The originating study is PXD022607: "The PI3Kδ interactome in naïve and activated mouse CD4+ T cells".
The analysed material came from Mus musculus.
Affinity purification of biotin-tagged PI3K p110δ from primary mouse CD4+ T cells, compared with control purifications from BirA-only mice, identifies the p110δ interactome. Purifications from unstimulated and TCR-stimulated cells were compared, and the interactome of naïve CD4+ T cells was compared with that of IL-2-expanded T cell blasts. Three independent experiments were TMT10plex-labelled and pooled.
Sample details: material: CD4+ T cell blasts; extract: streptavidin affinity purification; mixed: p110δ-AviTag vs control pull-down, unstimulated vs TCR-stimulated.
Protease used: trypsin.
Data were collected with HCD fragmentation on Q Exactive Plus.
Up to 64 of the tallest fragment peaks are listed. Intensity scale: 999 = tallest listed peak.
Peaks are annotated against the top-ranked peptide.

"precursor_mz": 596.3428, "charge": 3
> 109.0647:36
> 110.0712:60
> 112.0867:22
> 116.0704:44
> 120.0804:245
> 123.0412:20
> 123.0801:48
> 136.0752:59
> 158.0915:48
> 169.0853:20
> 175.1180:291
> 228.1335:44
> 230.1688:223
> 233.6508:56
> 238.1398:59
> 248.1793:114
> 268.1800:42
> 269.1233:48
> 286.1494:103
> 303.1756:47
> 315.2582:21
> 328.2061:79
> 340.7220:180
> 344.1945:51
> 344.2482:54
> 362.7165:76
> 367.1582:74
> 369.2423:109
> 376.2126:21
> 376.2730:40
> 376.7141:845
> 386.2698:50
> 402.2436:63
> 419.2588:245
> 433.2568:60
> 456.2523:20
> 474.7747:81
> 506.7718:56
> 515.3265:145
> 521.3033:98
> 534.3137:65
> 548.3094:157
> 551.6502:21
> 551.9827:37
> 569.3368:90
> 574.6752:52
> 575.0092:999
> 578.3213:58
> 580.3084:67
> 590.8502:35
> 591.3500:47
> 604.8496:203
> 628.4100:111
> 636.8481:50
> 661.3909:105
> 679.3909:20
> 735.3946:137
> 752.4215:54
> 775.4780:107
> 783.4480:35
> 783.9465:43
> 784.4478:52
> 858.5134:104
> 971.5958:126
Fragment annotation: 175.1180 -> y1 | 303.1756 -> y2 | 402.2436 -> y3 | 515.3265 -> y4 | 628.4100 -> y5 | 775.4780 -> y6 | 386.2698 -> b1 | 752.4215 -> b5 | 376.7141 -> b5^2 | 433.2568 -> b6^2 | 506.7718 -> b7^2 | 580.3084 -> b8^2 | 636.8481 -> b9^2 | 158.0915 -> y1-17 | 286.1494 -> y2-17 | 858.5134 -> y7-64 | 971.5958 -> y8-64 | 233.6508 -> b2-17^2 | 735.3946 -> b5-17 | 575.0092 -> precursor-64^3 | 367.1582 -> internal PPGD | 112.0867 -> Imm-R-17 | 120.0804 -> Imm-F | 230.1688 -> whole tag
Rank 1: (tmt)-RPPGDIM(ox)FLLVQR
Conf.: 0.99
PTMs: a TMT 6/10/11-plex tag on the N-terminus and oxidation on M7; Formula: C78[13C]4H136N21[15N]O20S; Theoretical neutral mass: 1786.0127 Da; Matched intensity: 60%; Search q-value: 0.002